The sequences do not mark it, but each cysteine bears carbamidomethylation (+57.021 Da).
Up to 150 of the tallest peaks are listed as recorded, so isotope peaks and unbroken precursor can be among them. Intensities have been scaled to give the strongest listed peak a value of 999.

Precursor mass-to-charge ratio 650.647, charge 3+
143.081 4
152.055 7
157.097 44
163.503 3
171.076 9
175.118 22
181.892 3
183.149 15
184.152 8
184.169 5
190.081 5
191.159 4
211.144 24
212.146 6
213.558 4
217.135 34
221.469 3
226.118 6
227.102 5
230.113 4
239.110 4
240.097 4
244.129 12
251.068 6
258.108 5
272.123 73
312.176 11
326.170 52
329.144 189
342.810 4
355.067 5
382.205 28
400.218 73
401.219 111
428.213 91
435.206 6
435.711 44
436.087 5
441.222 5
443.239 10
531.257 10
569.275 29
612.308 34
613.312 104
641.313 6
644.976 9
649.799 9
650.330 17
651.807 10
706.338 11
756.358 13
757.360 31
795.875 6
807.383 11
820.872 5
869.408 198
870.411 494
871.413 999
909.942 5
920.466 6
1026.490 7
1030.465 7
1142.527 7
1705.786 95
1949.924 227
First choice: MIDERQQELTHQEHR
Estimated confidence: fairly confident, 90%
Runners-up: n/a
Mods: none
Molecular formula: C79H128N28O28S
Cleavages seen: 9 of 14
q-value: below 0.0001
Organism: Homo sapiens
Residues the ladder does not order: D3-E8
Annotated peaks: 175.118 y1, 217.135 a2, 312.176 y2, 441.222 y3, 569.275 y4, 706.338 y5, 807.383 y6, 909.942 y14(2+), 920.466 y7, 1030.465 b8, 1705.786 y13, 1949.924 precursor

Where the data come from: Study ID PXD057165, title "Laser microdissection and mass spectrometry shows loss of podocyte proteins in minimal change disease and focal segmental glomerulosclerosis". Origin (species): Homo sapiens. The sample: material: kidney glomeruli (laser-microdissected, FFPE biopsy); clinical group: membranous nephropathy. The digesting enzyme was trypsin. Acquisition instrument: Q Exactive.